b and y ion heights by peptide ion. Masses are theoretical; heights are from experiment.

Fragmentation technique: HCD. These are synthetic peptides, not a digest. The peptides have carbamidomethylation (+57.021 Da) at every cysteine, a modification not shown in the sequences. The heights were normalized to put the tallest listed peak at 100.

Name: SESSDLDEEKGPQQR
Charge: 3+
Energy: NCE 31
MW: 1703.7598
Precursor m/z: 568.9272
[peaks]
(175.119 5) y1
(217.082 30) b2
(304.114 3) b3
(486.249 6) y8²⁺
(528.289 5) y4
(543.762 8) y9²⁺
(585.310 21) y5
(600.304 12) y10²⁺
(657.818 11) y11²⁺
(701.334 24) y12²⁺
(713.405 7) y6
(744.850 100) y13²⁺
(809.371 4) y14²⁺
(842.448 5) y7
(971.490 2) y8
(1086.517 3) y9

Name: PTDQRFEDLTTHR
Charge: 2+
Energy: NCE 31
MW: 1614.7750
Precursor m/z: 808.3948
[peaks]
(175.119 26) y1
(199.108 1) b2
(312.178 3) y2
(314.135 1) b3
(413.226 2) y3
(514.273 3) y4
(587.802 3) y9²⁺
(598.294 3) b5
(627.357 43) y5
(651.831 100) y10²⁺
(709.345 3) y11²⁺
(721.339 2) b12²⁺
(742.384 6) y6
(745.363 1) b6
(759.868 1) y12²⁺
(871.427 3) y7
(874.405 4) b7
(989.432 34) b8
(1018.495 6) y8
(1102.516 1) b9
(1203.564 1) b10
(1304.612 2) b11
(1441.671 8) b12

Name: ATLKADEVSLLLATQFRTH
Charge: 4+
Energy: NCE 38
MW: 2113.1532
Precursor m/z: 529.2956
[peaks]
(129.066 1) y2²⁺
(156.077 43) y1
(173.092 22) b2
(257.124 11) y2
(286.176 6) b3
(344.680 8) y5²⁺
(365.193 3) b7²⁺
(395.204 46) y6²⁺
(413.226 18) y3
(414.727 1) b8²⁺
(430.722 49) y7²⁺
(458.243 5) b9²⁺
(485.308 11) b5
(487.264 42) y8²⁺
(543.806 21) y9²⁺
(560.294 60) y4
(600.335 24) b6
(600.348 24) y10²⁺
(643.864 4) y11²⁺
(688.353 51) y5
(729.378 68) b7
(789.400 81) y6
(828.446 12) b8
(860.437 100) y7
(915.478 14) b9
(973.521 36) y8
(1028.562 5) b10
(1086.605 10) y9

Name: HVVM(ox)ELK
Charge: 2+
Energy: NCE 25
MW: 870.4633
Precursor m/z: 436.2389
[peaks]
(147.113 51) y1
(237.135 85) b2
(242.123 4) b4²⁺
(260.197 68) y2
(306.644 6) b5²⁺
(336.203 5) b3
(483.238 5) b4
(612.281 73) b5
(635.343 100) y5
(725.365 27) b6
(734.412 52) y6

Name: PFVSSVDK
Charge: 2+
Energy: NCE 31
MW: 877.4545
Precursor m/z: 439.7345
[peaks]
(147.113 19) y1
(245.128 64) b2
(262.140 30) y2
(344.197 12) b3
(361.208 9) y3
(391.208 1) y7²⁺
(431.229 6) b4
(448.240 14) y4
(518.261 4) b5
(535.272 55) y5
(617.329 1) b6
(634.341 100) y6
(732.356 3) b7
(781.409 83) y7

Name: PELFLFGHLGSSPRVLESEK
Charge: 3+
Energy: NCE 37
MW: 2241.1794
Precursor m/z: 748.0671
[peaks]
(147.113 16) y1
(227.103 100) b2
(276.155 3) y2
(340.187 46) b3
(363.187 10) y3
(471.248 2) b8²⁺
(487.255 10) b4
(492.230 4) y4
(594.815 4) y11²⁺
(600.339 2) b5
(605.314 4) y5
(651.357 5) y12²⁺
(704.383 2) y6
(719.886 11) y13²⁺
(748.397 21) y14²⁺
(804.429 2) b7
(821.931 15) y15²⁺
(878.473 8) y16²⁺
(940.507 4) b17²⁺
(941.488 3) b8
(952.007 6) y17²⁺
(957.536 12) y8
(1008.549 6) y18²⁺
(1044.568 8) y9
(1073.071 3) y19²⁺
(1131.600 8) y10
(1188.622 64) y11
(1285.658 3) b12
(1301.706 34) y12
(1438.765 5) y13
(1495.786 8) y14
(1642.855 5) y15

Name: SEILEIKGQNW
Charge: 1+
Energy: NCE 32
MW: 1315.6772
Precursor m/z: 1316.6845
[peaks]
(217.082 19) b2
(330.166 73) b3
(443.250 48) b4
(572.293 100) b5
(632.315 87) y5
(685.377 19) b6
(745.399 28) y6
(870.493 29) b8
(874.442 13) y7
(998.552 24) b9

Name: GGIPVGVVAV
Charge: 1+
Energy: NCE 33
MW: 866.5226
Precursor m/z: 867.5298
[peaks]
(115.050 1) b2
(118.086 2) y1
(189.123 16) y2
(228.134 34) b3
(288.192 18) y3
(325.187 55) b4
(387.260 4) y4
(424.255 56) b5
(444.282 7) y5
(481.277 56) b6
(543.350 3) y6
(580.345 100) b7
(640.403 93) y7
(679.414 28) b8
(750.451 9) b9
(753.487 3) y8

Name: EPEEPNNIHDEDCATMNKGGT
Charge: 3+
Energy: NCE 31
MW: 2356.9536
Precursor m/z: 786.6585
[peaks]
(120.066 5) y1
(227.103 6) b2
(356.145 7) b3
(362.203 20) y4
(476.246 28) y5
(485.188 3) b4
(607.287 22) y6
(708.334 26) y7
(718.282 11) y13²⁺
(774.825 3) y14²⁺
(779.372 10) y8
(831.846 10) y15²⁺
(888.867 10) y16²⁺
(937.394 100) y17²⁺
(939.402 9) y9
(1054.429 4) y10
(1066.436 4) y19²⁺
(1298.499 8) y12
(1435.558 8) y13

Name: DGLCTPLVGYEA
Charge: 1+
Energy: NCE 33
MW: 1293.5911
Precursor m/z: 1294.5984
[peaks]
(173.056 3) b2
(219.098 3) y2
(286.140 24) b3
(382.161 4) y3
(439.182 7) y4
(446.170 18) b4
(538.251 19) y5
(547.218 35) b5
(644.271 16) b6
(748.388 100) y7
(757.355 31) b7
(849.435 7) y8
(856.423 26) b8
(913.445 7) b9

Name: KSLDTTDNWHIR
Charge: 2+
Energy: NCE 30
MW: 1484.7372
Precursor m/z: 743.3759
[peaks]
(175.119 27) y1
(288.203 12) y2
(425.262 21) y3
(444.245 37) b4
(635.812 33) y10²⁺
(679.328 43) y11²⁺
(725.384 100) y5
(761.368 12) b7
(840.411 28) y6
(941.459 30) y7
(1042.506 65) y8
(1157.533 64) y9
(1270.617 33) y10
(1357.650 63) y11